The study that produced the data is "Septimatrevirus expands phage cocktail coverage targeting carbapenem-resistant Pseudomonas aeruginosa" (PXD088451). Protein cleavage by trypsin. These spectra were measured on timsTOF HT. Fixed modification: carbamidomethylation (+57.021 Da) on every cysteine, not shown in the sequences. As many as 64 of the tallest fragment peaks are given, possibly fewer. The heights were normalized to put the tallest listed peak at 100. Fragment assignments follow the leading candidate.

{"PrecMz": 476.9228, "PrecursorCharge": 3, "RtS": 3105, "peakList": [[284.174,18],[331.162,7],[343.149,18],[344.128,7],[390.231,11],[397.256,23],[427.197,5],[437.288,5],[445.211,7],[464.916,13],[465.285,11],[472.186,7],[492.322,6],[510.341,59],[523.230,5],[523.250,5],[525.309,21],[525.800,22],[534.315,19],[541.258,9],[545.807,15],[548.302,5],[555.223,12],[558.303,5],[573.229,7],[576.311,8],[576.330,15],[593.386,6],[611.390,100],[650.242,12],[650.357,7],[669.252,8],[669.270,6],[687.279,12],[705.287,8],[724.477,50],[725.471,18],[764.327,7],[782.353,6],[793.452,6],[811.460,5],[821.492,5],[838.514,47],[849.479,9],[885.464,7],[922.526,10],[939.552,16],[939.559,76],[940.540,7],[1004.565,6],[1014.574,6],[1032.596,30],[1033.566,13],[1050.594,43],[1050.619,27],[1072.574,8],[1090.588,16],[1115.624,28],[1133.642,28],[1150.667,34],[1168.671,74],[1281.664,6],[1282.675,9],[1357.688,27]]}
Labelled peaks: 284.174 = y2, 397.256 = y3, 510.341 = y4, 611.390 = y5, 724.477 = y6, 838.514 = y7, 939.559 = y8, 534.315 = y9²⁺, 1168.671 = y10, 390.231 = y10³⁺, 650.357 = y11²⁺, 705.287 = b6, 593.386 = y5-H2O, 821.492 = y7-NH3, 922.526 = y8-NH3, 1050.594 = y9-NH3, 525.309 = y9-H2O²⁺, 525.800 = y9-NH3²⁺, 1150.667 = y10-H2O, 576.330 = y10-NH3²⁺, 1282.675 = y11-NH3, 344.128 = b3-H2O, 472.186 = b4-H2O, 573.229 = b5-H2O, 687.279 = b6-H2O, 331.162 = int. TQT, 465.285 = int. TLLH
Proposed sequence: EMTQTNLTLLHK
P(correct): 0.99
Modified residues: none; Chemical formula: C61H105N17O20S; Precursor error: +1.6 ppm; Matched intensity: 63%; Bond coverage: 10 of 11; Stretches of unproven order: H11-K12